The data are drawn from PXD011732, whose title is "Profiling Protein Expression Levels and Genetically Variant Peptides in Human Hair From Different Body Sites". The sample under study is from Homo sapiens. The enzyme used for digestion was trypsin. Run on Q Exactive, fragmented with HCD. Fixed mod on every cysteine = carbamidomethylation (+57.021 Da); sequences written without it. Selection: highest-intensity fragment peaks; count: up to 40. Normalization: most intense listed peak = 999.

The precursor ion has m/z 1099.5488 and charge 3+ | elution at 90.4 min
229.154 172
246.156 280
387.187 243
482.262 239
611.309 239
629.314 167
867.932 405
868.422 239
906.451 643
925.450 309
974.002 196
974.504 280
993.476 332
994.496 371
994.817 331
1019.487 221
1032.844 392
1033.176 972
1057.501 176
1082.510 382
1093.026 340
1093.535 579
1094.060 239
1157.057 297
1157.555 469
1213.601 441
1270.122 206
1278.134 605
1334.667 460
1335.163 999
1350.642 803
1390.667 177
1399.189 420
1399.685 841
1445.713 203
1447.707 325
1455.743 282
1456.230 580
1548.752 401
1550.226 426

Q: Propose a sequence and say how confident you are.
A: TVN[Deamidated]ALEIELQAQHNLRDSLEN[Deamidated]TLTESEAR (highly likely)

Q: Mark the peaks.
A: 246.156 [y2]; 906.451 [y8]; 1350.642 [y12]; 867.932 [y15++]; 993.476 [y17++]; 1057.501 [y18++]; 1093.026 [y19++]; 1157.057 [y20++]; 1213.601 [y21++]; 1278.134 [y22++]; 1334.667 [y23++]; 1399.189 [y24++]; 1455.743 [y25++]; 994.496 [y26+++]; 1548.752 [y27++]; 1032.844 [y27+++]; 387.187 [b4]; 629.314 [b6]; 974.002 [b17++]; 1390.667 [y24-NH3++]; 482.262 [b5-H2O]; 611.309 [b6-H2O]; 1093.535 [precursor-H2O+++]; 974.504 [b17++ isotope]; 1033.176 [y27+++ isotope]; 1157.555 [y20++ isotope]; 1335.163 [y23++ isotope]; 1399.685 [y24++ isotope]